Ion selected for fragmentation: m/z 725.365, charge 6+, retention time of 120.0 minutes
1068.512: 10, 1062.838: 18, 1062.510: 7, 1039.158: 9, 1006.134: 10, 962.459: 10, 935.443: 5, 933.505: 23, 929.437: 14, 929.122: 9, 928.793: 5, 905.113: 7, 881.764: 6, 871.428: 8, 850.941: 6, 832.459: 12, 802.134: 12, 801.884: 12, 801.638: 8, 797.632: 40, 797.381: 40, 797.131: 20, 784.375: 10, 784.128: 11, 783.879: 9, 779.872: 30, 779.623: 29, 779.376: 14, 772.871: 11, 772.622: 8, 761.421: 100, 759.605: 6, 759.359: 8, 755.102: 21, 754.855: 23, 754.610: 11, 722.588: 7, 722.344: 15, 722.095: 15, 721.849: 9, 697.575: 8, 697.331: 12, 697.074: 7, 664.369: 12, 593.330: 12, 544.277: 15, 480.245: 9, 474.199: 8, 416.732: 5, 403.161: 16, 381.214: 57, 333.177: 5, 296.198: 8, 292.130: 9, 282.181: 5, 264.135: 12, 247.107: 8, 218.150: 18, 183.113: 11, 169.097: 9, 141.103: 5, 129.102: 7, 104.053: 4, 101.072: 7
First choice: (pyro)-QYQAAYEQELKDDLKGDLSGHFEHVM(ox)VALVTAPALFDAK
Confidence in the match: 90%
Alternative assignments: none in contention
Molecular formula: C196H296N48O62S | Calculated monoisotopic mass: 4346.1205 Da | Intensity explained: 39% | Backbone bonds with an ion: 12 of 38 | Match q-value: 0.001 | From protein: Annexin A3 (Anxa3, O35639) | Position in protein: 59-97 | Species: Mus musculus | Measured neutral mass: 4346.146 Da
Annotation: imm. Q at 101.072, imm. M at 104.053, y1-H2O at 129.102, y2 at 218.150, a2 at 247.107, internal PAL at 282.181, y3 at 333.177, y7(2+) at 381.214, b3 at 403.161, y8(2+) at 416.732, b4 at 474.199, y4 at 480.245, internal PALFD at 544.277, y5 at 593.330, y6 at 664.369, y7 at 761.421, y8 at 832.459, b24(3+) at 929.437, y9 at 933.505, b25(3+) at 962.459

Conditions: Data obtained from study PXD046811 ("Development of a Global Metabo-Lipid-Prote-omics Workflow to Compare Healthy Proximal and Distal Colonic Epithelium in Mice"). Organism(s): Mus musculus. Sample details: genotype: wild type; health: healthy. Proteins were subjected to digestion with trypsin. The instrument was Q Exactive HF-X, and the fragmentation method was HCD.